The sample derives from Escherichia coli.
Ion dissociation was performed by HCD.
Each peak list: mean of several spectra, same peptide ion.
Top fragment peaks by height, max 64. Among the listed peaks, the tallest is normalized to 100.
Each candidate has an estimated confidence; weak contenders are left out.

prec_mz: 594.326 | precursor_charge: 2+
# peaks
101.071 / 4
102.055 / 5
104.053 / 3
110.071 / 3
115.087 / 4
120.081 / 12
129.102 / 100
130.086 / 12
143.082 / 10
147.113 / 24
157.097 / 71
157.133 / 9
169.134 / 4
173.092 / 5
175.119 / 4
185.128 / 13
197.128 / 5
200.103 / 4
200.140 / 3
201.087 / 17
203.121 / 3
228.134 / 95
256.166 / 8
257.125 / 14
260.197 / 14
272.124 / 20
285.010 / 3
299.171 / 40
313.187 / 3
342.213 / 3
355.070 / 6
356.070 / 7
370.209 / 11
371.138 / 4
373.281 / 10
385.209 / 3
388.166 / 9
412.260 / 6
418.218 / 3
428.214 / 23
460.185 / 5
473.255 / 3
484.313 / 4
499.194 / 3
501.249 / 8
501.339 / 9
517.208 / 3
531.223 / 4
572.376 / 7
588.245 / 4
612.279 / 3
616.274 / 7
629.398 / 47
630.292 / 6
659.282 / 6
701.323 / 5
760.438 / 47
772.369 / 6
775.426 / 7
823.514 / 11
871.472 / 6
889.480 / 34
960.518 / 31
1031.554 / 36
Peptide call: [Carbamyl]-IAAEMGAQIIK
Estimated probability: 99%
Modifications: carbamylation on the N-terminus
Molecular formula: C51H90N14O16S
Calculated monoisotopic mass: 1186.6380 Da
Matched intensity: 81%
Protein: 3-hydroxy-5-phosphonooxypentane-2,4-dione thiolase (lsrF, P76143)
Residues: 193-203
Taxon: Escherichia coli
Stretches of unproven order: none
Peak identities: 129.102 = a1 | 228.134 = b2 | 157.097 = b1 | 629.398 = y6 | 760.438 = y7 | 299.171 = b3 | 1031.554 = y10 | 889.480 = y8 | 960.518 = y9 | 147.113 = y1 | 428.214 = b4 | 272.124 = int(AAE) | 201.087 = int(AE) | 257.125 = int(GAQ) | 260.197 = y2 | 130.086 = y1-NH3 | 370.209 = int(GAQI) | 143.082 = int(AA) | 373.281 = y3 | 501.339 = y4 | 388.166 = int(MGAQ) | 572.376 = y5 | 616.274 = b6 | 871.472 = y8-H2O | 102.055 = imm. E | 173.092 = int(AE-CO) | 484.313 = y4-NH3 | 101.071 = imm. Q | 115.087 = int(AA-CO) | 200.103 = int(AQ) | 104.053 = imm. M | 200.140 = a2 | 313.187 = int(AQI)